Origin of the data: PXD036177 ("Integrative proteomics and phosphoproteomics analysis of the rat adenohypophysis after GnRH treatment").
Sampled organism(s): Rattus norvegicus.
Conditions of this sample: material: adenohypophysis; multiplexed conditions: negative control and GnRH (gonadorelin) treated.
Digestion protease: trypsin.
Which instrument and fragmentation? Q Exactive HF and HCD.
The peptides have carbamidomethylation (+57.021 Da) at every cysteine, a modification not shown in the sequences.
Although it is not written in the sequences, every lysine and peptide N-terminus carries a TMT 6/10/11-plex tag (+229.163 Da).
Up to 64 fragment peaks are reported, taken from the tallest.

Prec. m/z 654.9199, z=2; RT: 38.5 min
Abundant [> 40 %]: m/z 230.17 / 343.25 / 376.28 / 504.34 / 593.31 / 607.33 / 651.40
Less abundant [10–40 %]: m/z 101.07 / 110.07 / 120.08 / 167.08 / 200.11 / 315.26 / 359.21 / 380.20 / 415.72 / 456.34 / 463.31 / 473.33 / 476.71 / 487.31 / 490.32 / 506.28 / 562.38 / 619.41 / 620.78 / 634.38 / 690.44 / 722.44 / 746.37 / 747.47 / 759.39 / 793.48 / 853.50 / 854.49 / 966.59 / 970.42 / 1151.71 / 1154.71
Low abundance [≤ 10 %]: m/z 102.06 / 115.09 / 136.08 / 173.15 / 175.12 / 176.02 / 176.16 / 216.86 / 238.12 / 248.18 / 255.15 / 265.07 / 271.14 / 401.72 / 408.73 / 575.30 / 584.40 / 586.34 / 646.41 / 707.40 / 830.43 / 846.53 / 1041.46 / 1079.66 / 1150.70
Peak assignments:
  376.28 y1
  463.31 y2
  562.38 y3
  690.44 y4
  853.50 y5
  966.59 y6
  343.25 b1
  456.34 b2
  619.41 b3
  747.47 b4
  846.53 b5
  315.26 a1
  646.41 precursor-NH3^2
  101.07 imm. Q
  136.08 imm. Y
  230.17 tag ion
Assignment: LIYQVSK
Confidence: 0.99
Modifications: only the fixed ones
Molecular formula: C56[13C]8H107N11[15N]2O15
Theoretical neutral mass: 1307.8219 Da
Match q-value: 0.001